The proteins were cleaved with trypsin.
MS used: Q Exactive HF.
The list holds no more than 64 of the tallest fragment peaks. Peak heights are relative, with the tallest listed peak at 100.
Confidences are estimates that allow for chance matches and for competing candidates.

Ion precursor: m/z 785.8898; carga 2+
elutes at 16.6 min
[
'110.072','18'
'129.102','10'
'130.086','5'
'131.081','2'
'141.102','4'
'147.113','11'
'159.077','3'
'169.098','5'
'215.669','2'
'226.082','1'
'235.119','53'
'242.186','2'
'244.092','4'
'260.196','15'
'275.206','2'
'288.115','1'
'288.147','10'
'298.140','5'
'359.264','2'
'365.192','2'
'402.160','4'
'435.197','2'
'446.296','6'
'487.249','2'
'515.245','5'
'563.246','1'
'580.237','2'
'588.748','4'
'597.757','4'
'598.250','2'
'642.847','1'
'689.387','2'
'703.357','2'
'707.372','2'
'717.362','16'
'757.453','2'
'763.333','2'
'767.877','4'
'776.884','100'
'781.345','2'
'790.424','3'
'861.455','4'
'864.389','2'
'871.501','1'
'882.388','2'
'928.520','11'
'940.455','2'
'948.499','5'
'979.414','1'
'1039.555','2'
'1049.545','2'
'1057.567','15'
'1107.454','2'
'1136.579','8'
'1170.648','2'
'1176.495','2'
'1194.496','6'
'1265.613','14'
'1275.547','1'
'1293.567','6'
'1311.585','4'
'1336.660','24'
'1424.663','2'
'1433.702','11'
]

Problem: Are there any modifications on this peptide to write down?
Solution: No, there is none to report.

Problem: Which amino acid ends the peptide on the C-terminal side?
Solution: Lysine, symbol K.

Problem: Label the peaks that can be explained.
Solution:
ion	m/z
imm H	110.072
y1-H2O	129.102
y1-NH3	130.086
int(SA-CO)	131.081
int(PA-CO)	141.102
y1	147.113
int(SA)	159.077
int(PA)	169.098
int(NE-H2O)	226.082
b2	235.119
y2-H2O	242.186
int(NE)	244.092
y2	260.196
b3-H2O	288.147
int(PAE)	298.140
y3	359.264
b4	435.197
y4	446.296
b11^2+	563.246
b12-H2O^2+	597.757
b12-NH3^2+	598.250
y6	689.387
y14^2+	717.362
b8-H2O	763.333
precursor-H2O^2+	776.884
b8	781.345
y7	790.424
y8	861.455
b9-H2O	864.389
b9	882.388
y9	948.499
b10-NH3	979.414
y10	1049.545
b11-H2O	1107.454
y11	1136.579
b12-H2O	1194.496
y12	1265.613
b13-H2O	1293.567
b13	1311.585
y13	1336.660
b14	1424.663
y14	1433.702

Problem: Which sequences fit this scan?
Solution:
- HPAESTSATNESVLK (confident)

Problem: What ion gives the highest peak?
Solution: Ion precursor-H2O^2+ is the peak at m/z 776.884: the whole peptide after loss of water.

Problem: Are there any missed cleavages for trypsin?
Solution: No, none.